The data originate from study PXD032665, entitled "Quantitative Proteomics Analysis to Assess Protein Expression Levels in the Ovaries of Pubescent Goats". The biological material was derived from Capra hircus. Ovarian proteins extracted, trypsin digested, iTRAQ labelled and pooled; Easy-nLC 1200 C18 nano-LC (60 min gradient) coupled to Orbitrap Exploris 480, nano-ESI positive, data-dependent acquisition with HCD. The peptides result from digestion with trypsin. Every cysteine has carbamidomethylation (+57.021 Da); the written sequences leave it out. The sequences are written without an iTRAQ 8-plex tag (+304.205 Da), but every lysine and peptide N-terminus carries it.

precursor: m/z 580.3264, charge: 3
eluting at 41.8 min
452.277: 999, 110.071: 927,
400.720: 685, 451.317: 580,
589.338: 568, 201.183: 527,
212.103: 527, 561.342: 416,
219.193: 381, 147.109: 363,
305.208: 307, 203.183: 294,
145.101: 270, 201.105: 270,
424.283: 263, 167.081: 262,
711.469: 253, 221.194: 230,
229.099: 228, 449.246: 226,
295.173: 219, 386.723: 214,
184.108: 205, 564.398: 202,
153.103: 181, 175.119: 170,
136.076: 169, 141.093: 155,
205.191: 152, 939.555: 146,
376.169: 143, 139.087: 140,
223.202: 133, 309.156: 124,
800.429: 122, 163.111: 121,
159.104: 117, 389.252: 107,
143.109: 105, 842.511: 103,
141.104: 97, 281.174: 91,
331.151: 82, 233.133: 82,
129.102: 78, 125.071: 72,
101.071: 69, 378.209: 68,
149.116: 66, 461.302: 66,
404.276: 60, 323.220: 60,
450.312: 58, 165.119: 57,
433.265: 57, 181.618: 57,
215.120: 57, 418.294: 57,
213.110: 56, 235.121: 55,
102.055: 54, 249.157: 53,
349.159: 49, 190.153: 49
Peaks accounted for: 451.317 y1 +K, 564.398 y2 +L, 711.469 y3 +F, 842.511 y4 +M, 939.555 y5 +P, 452.277 b1 +F, 589.338 b2 +H, 295.173 b2²⁺, 800.429 b4 +PN, 400.720 b4²⁺, 449.246 b5²⁺ +P, 424.283 a1, 561.342 a2, 184.108 PN-CO internal, 201.105 PM-CO internal, 212.103 PN internal, 229.099 PM internal, 309.156 PNP internal, 349.159 HPN internal, 376.169 PMF internal, 110.071 H immonium
Leading candidate: FHPNPMFLK
Chance of being right: 90%
PTMs: only the fixed ones | Molecular formula: C69[13C]14H127N19[15N]2O17S | Calculated monoisotopic mass: 1737.9850 Da | Intensity explained: 55% | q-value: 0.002